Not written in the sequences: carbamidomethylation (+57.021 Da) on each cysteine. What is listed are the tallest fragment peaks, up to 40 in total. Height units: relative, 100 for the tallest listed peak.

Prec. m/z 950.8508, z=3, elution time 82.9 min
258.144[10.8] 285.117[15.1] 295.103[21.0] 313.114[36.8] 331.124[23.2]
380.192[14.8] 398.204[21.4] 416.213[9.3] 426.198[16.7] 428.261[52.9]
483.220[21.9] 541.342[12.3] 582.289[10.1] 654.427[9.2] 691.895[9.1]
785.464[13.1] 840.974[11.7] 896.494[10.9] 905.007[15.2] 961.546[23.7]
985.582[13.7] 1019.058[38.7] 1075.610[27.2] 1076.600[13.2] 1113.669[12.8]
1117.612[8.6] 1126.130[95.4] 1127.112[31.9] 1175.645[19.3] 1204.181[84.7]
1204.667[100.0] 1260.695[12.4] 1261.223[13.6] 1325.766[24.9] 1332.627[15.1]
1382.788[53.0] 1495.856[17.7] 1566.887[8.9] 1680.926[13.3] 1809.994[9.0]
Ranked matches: {"EGGSIGVTLDIQNALGPDKSIMLLPVGR": "very high, 99%"}
Theoretical neutral mass: 2849.5321 Da | From protein: Peptidase M20 dimerisation domain-containing protein (ASPBRDRAFT_164186, A0A1L9U3D3) | Organism: Aspergillus brasiliensis | Order not shown by the fragments: E1-S4, P17-D18, S20-I21, V26-R28
Annotation:
258.144[10.8](internal-GSI) 285.117[15.1](?) 295.103[21.0](?) 313.114[36.8](b4-H2O) 331.124[23.2](b4)
380.192[14.8](?) 398.204[21.4](internal-GPDK) 416.213[9.3](?) 426.198[16.7](b5-H2O) 428.261[52.9](y4)
483.220[21.9](b6-H2O) 541.342[12.3](y5) 582.289[10.1](b7-H2O) 654.427[9.2](y6) 691.895[9.1](y13++)
785.464[13.1](y7) 840.974[11.7](y16++) 896.494[10.9](y17-NH3++) 905.007[15.2](y17++) 961.546[23.7](y18++)
985.582[13.7](y9) 1019.058[38.7](y19++) 1075.610[27.2](y20++) 1076.600[13.2](?) 1113.669[12.8](y10)
1117.612[8.6](y21-NH3++) 1126.130[95.4](y21++) 1127.112[31.9](?) 1175.645[19.3](y22++) 1204.181[84.7](y23++)
1204.667[100.0](?) 1260.695[12.4](b25++) 1261.223[13.6](?) 1325.766[24.9](y12) 1332.627[15.1](?)
1382.788[53.0](y13) 1495.856[17.7](y14) 1566.887[8.9](y15) 1680.926[13.3](y16) 1809.994[9.0](?)

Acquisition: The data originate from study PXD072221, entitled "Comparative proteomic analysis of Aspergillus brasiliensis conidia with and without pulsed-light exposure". Biological source: Aspergillus brasiliensis CBS 101740. Experimental condition: strain: CBS 101740; material: conidia; treatment: pulsed light; dose: 1.24 J/cm2. The proteins were cleaved with trypsin. The mass spectrometer used for acquisition was Q Exactive HF.